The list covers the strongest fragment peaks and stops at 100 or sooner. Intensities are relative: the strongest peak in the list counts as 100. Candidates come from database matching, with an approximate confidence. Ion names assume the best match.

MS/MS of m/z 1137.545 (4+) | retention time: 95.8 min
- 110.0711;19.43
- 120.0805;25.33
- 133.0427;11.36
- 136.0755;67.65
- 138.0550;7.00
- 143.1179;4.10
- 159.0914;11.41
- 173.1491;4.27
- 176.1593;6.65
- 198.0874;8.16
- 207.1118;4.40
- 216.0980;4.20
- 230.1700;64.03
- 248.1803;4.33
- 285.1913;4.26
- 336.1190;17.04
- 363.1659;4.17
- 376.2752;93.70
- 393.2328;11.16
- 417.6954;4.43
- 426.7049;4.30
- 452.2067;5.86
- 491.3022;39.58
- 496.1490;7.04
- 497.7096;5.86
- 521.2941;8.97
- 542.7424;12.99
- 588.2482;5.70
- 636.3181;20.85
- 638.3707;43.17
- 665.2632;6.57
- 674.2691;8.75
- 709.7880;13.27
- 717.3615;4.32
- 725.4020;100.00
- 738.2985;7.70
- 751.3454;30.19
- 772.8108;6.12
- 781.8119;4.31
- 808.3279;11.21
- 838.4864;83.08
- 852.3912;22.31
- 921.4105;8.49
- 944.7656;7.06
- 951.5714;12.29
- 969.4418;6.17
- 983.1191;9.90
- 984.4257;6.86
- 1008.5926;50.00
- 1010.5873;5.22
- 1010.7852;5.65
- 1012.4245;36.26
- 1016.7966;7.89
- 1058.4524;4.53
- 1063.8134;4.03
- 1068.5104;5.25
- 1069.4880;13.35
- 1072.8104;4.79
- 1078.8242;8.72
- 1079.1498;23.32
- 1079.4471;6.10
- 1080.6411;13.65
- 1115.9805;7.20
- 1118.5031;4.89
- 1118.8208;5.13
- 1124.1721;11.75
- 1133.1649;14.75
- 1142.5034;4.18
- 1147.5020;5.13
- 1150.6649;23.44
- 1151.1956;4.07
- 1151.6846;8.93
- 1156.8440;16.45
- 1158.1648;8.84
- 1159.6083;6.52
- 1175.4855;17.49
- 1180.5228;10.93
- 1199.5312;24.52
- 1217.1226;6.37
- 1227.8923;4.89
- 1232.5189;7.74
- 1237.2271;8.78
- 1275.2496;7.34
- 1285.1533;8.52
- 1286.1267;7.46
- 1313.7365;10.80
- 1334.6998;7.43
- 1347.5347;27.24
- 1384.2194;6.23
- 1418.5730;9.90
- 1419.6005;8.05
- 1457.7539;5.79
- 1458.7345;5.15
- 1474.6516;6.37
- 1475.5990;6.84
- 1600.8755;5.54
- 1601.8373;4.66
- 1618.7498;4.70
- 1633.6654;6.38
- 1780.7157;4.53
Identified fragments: 376.28: y1 +K(tmt) | 491.30: y2 +D | 638.37: y3 +F | 725.40: y4 +S | 838.49: y5 +L | 951.57: y6 +I | 1008.59: y7 +G | 1150.66: y9 +AA | 1313.74: y10 +Y | 1285.15: y18(2+) | 1384.22: y20(2+) +VV | 1457.75: y21(2+) +F | 393.23: b1 +(tmt)-Y | 521.29: b2 +Q | 636.32: b3 +D | 751.35: b4 +D | 852.39: b5 +T | 1012.42: b6 +C(cam) | 1175.49: b7 +Y | 1232.52: b8 +G | 1347.53: b9 +D | 1418.57: b10 +A | 1475.60: b11 +G | 1633.67: b13 +SA | 1780.72: b14 +F | 1115.98: b18(2+) | 944.77: b21(3+) +K(tmt)ED | 1016.80: b23(3+) +DT | 1078.82: b24(3+) +W | 1133.16: b25(3+) +Y | 1156.84: b26(3+) +A | 1180.52: b27(3+) +A | 1199.53: b28(3+) +G | 1237.23: b29(3+) +I | 984.43: a6 | 198.09: internal AGS-18 | 216.10: internal AGS | 336.12: internal YGD | 363.17: internal GSAF | 496.15: internal C(cam)YGD | 717.36: internal DK(tmt)ED | 110.07: immonium H | 120.08: immonium F | 133.04: immonium C(cam) | 136.08: immonium Y | 159.09: immonium W | 230.17: cleaved tag | 1079.15: b24(3+) isotope
Proposed peptide: (tmt)-YQDDTC(cam)YGDAGSAFVVHDK(tmt)EDDTWYAAGILSFDK(tmt)
Confidence: 0.99
Chemical formula: C195[13C]12H299N44[15N]3O66S; Calculated monoisotopic mass: 4546.1520 Da; Protein match: Haptoglobin (HP, Q2TBU0); Location: 341-374; Order not fixed by the main ion series: S12-A13, H17-D18, K19-D21, D22-T23

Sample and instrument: organism=Bos taurus. The sample: material: serum; time: 12-24 h after calving; mixed groups: retained placenta and physiologic puerperium samples plus pooled internal standard. The proteins had been digested by trypsin. Instrument of acquisition: Q Exactive.